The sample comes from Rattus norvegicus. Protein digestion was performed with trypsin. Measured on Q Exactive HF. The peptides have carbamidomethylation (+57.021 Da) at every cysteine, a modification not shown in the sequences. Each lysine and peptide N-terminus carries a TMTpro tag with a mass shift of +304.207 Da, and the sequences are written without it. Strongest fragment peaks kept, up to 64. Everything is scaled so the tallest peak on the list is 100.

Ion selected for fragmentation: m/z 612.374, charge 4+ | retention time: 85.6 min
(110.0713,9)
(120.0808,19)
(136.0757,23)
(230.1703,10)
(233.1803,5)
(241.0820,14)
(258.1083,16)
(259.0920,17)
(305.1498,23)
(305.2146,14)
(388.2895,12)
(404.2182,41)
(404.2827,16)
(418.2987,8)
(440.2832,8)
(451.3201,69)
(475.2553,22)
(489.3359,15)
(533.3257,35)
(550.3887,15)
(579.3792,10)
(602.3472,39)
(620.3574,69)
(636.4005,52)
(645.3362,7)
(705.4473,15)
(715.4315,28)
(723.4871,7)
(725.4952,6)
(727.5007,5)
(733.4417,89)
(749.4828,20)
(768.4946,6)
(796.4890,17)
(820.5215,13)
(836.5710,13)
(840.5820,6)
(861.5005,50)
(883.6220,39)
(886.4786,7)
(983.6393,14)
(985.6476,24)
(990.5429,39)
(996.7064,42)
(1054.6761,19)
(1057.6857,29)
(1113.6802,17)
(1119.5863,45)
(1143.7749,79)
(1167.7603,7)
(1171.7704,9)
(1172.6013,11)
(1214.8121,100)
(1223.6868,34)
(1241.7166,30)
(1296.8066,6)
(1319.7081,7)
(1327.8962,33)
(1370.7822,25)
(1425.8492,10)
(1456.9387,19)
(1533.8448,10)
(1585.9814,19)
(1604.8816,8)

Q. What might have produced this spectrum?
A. VESLQEEIAFLKK (prob. 99%)

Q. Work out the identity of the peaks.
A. y1 (451.3201), y2 (883.6220), y3 (996.7064), y4 (1143.7749), y5 (1214.8121), y6 (1327.8962), y7 (1456.9387), y8 (1585.9814), b1 (404.2827), b2 (533.3257), b3 (620.3574), b4 (733.4417), b5 (861.5005), b6 (990.5429), b7 (1119.5863), b3-18 (602.3472), b4-18 (715.4315), a4 (705.4473), int(EE-18) (241.0820), int(QE) (258.1083), int(EE) (259.0920), immonium F (120.0808), whole tag (305.2146)

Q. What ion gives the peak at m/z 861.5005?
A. The peak at m/z 861.5005 is the ion b5, which here means the first 5 residues (VESLQ), charge 1+.

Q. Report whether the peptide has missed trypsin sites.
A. After K12; 1 in total.